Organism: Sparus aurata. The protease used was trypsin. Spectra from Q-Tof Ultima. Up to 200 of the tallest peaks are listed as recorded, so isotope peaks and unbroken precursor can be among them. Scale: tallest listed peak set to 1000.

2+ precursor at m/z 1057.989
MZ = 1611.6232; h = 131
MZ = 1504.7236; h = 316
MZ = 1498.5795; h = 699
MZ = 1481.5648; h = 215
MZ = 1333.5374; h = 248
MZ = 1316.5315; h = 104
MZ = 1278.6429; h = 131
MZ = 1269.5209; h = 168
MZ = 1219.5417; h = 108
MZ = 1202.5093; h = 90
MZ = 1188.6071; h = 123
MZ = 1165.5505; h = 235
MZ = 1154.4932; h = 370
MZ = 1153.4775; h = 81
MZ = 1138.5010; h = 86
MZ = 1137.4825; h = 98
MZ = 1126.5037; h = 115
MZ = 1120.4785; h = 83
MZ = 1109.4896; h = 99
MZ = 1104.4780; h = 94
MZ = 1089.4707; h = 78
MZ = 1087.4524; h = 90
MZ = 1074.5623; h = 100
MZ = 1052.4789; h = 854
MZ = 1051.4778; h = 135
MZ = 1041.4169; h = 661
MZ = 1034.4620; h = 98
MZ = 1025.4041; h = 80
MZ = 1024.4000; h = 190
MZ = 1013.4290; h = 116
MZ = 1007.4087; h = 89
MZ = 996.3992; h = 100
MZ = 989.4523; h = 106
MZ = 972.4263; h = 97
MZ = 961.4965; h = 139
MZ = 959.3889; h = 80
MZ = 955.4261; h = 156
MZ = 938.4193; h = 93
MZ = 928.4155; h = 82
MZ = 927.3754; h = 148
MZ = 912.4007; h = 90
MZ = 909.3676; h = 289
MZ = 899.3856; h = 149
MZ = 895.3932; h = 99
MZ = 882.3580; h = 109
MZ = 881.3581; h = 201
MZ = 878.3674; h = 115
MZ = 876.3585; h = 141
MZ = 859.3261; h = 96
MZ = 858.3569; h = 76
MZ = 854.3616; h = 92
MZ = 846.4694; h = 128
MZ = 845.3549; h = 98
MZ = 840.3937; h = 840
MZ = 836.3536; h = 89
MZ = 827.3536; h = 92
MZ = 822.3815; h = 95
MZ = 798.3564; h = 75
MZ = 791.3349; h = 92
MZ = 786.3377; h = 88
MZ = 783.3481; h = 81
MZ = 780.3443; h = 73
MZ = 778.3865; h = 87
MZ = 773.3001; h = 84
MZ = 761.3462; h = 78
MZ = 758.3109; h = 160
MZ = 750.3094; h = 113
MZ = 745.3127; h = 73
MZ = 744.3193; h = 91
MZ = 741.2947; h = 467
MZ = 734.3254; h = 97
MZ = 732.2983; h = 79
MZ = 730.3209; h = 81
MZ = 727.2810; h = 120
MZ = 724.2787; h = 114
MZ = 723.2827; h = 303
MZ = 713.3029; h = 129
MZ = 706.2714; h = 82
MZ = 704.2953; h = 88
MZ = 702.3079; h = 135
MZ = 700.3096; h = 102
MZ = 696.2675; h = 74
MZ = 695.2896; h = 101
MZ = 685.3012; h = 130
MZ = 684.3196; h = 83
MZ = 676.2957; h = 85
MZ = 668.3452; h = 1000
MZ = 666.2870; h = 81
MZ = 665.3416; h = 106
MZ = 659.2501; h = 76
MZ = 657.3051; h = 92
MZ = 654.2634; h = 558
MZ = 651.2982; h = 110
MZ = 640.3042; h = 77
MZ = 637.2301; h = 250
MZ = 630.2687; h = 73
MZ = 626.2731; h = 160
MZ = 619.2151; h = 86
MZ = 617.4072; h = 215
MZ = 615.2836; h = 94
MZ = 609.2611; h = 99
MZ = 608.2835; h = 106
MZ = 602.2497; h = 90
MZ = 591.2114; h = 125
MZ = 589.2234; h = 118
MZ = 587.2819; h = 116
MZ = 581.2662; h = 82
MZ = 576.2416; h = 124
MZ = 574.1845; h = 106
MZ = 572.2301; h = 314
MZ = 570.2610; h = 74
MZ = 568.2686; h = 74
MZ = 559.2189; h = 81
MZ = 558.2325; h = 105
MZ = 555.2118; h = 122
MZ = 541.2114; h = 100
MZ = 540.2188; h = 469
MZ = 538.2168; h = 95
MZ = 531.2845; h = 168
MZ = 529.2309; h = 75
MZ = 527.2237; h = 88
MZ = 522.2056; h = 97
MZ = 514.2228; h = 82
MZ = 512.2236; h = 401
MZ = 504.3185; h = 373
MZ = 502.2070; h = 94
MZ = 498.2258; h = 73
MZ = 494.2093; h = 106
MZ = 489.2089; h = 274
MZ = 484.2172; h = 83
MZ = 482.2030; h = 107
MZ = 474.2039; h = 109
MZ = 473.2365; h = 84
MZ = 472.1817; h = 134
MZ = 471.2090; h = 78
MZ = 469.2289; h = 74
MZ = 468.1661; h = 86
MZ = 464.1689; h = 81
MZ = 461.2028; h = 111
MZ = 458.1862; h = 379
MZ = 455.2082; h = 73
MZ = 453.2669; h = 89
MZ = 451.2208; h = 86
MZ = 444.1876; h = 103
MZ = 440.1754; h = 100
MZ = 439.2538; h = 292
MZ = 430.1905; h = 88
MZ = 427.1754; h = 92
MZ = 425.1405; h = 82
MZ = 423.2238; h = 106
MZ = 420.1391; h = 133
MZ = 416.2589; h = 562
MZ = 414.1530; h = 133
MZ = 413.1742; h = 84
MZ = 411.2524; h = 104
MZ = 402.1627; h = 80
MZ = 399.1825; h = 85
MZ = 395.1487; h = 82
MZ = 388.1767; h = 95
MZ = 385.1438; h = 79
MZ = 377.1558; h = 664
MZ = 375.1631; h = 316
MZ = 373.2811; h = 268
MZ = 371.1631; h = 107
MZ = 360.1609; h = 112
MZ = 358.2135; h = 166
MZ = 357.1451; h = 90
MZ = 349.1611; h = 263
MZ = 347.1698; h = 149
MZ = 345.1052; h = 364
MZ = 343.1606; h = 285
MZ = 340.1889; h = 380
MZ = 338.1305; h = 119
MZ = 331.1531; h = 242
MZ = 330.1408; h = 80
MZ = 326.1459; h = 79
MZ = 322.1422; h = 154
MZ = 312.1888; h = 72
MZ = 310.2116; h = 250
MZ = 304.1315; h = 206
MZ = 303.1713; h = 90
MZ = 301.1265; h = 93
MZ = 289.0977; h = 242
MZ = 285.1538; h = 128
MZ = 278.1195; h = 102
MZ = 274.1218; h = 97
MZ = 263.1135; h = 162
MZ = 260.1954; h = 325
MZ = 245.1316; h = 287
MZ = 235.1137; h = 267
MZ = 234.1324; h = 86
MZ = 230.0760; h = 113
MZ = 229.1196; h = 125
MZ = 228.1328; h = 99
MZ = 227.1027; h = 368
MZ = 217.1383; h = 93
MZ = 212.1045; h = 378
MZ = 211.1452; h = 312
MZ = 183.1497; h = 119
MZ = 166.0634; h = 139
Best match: (fo)-HPNYNSWNIDNDIMLIK
Estimated confidence: 0.35
Lower-ranked matches: HPNYNS(fo)WNIDNDIMLIK (0.05)
The fragments leave the site open.
Precursor neutral mass: 2113.963 Da
Fragment annotation, assuming the first: 166.0634 [b1], 235.1137 [a2], 260.1954 [y2], 263.1135 [b2], 343.1606 [internal NID], 345.1052 [internal DND], 349.1611 [a3], 358.2135 [internal IML], 360.1609 [internal DIM], 373.2811 [y3], 375.1631 [internal PNY], 377.1558 [b3], 458.1862 [internal IDND], 473.2365 [internal DIML], 474.2039 [internal NDIM], 489.2089 [internal PNYN], 502.2070 [internal NSWN], 504.3185 [y4], 512.2236 [a4], 522.2056 [b4-18], 529.2309 [internal WNID], 540.2188 [b4], 576.2416 [internal PNYNS], 617.4072 [y5], 626.2731 [b10-18^2+], 637.2301 [b5-17], 654.2634 [b5], 713.3029 [a6], 723.2827 [b6-18], 724.2787 [b6-18 isotope], 741.2947 [b6], 846.4694 [y7], 899.3856 [a7], 909.3676 [b7-18], 927.3754 [b7], 928.4155 [b15^2+], 961.4965 [y8], 1013.4290 [a8], 1024.4000 [b8-17], 1025.4041 [b8-17 isotope], 1041.4169 [b8], 1074.5623 [y9], 1126.5037 [a9], 1137.4825 [b9-17], 1138.5010 [b9-17 isotope], 1154.4932 [b9], 1188.6071 [y10], 1269.5209 [b10], 1481.5648 [b12-17], 1498.5795 [b12]